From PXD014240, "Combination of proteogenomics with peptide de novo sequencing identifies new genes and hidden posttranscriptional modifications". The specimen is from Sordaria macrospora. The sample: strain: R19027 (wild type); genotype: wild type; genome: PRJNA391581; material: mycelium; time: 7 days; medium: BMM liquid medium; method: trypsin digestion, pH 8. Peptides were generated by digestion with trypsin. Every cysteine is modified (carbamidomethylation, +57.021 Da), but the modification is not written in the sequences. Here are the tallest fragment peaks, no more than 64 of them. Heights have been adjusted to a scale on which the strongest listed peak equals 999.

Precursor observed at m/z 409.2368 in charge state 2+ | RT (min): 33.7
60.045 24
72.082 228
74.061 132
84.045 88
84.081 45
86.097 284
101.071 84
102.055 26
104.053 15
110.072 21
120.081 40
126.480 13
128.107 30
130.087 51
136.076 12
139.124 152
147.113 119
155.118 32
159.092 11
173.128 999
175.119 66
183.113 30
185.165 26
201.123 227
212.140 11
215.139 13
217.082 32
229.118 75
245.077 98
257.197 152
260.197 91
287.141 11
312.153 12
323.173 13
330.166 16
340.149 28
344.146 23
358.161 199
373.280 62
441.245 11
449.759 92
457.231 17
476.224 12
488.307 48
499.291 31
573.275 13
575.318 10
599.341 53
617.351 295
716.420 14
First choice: TVEDLIK - 0.80; else TVEDLLK - 0.15
Mass alone cannot separate the I and L versions.
Ions assigned (top candidate): 72.082 is immonium V | 74.061 is a1 | 84.045 is immonium E-H2O | 84.081 is immonium K-NH3 | 86.097 is immonium L/I | 102.055 is immonium E | 130.087 is y1-NH3 | 147.113 is y1 | 173.128 is a2 | 183.113 is b2-H2O | 201.123 is b2 | 217.082 is int. ED-CO | 229.118 is int. VE | 245.077 is int. ED | 260.197 is y2 | 312.153 is b3-H2O | 330.166 is b3 | 340.149 is int. EDL-H2O | 344.146 is int. VED | 358.161 is int. EDL | 373.280 is y3 | 457.231 is int. VEDL | 488.307 is y4 | 599.341 is y5-H2O | 617.351 is y5 | 716.420 is y6